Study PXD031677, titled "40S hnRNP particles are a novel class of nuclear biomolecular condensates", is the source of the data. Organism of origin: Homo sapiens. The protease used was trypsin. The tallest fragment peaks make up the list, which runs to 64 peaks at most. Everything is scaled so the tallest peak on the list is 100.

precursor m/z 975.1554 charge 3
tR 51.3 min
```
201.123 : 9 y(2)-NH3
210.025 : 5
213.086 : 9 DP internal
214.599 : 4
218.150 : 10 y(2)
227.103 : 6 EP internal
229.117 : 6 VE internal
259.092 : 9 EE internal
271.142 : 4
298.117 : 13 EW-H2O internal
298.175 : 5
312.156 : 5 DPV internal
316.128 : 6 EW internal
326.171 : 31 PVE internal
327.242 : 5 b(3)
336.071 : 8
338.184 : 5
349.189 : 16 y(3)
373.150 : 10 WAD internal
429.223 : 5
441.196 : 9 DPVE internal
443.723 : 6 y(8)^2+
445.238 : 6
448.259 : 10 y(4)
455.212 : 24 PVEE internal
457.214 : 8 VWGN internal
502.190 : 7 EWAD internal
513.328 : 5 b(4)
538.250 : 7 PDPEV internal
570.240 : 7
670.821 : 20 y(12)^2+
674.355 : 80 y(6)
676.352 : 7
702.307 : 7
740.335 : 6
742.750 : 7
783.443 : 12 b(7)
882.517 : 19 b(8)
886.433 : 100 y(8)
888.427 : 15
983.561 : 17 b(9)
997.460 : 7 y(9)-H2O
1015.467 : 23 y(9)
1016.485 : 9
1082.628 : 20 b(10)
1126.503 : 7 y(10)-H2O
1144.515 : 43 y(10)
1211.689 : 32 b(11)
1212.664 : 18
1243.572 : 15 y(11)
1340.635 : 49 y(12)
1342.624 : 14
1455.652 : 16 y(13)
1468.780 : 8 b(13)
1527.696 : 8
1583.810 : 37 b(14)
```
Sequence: VKVWGNVVTVEWADPVEEPDPEVMAK
Certainty: confident, 99%
Mods: none; Mass error: -1.0 ppm; Share of listed intensity explained: 84%; From protein: Heterogeneous nuclear ribonucleoprotein R (HNRNPR, O43390); Residues: 314-339; Precursor neutral mass: 2922.444 Da